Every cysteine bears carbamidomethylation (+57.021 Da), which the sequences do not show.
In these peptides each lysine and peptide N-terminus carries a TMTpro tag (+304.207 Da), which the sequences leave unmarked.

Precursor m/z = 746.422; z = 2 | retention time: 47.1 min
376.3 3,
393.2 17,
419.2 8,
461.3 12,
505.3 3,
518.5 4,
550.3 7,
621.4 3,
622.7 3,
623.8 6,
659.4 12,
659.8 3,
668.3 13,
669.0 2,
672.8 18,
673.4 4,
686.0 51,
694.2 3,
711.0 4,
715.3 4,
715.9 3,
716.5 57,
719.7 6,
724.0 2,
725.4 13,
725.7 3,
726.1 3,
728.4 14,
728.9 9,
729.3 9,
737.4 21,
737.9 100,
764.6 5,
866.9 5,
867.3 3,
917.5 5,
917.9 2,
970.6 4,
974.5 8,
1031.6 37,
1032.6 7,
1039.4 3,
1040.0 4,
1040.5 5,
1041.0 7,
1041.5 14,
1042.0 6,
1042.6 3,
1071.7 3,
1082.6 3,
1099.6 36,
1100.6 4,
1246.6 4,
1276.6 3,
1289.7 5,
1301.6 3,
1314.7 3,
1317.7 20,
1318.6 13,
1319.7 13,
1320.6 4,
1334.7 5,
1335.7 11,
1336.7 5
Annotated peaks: 393.2 is y3; 621.4 is y5; 974.5 is y9; 1031.6 is y10; 461.3 is b1; 970.6 is b7; 1099.6 is b8; 1246.6 is b9; 1317.7 is b10; 659.4 is b10++; 376.3 is y3-NH3; 505.3 is y4-NH3; 668.3 is b4-H2O; 725.4 is b5-H2O; 1082.6 is b8-NH3; 737.4 is p-H2O++; 1032.6 is y10 13C; 1100.6 is b8 13C; 1318.6 is b10 13C
Top hit: RGPAGQVEFAR [near certain, 99%]
PTMs: only the fixed ones
Bonds covered: 7 of 10

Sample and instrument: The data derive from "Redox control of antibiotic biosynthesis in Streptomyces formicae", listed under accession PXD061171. Sample source (organism): Streptomyces formicae. Sample details: material: whole-cell biomass; medium: SFM agar; time: 5 days growth. Proteolysis was carried out with trypsin. How were the spectra acquired? On Orbitrap Eclipse, using CID. The fragment scans are low resolution (about ±0.5 m/z).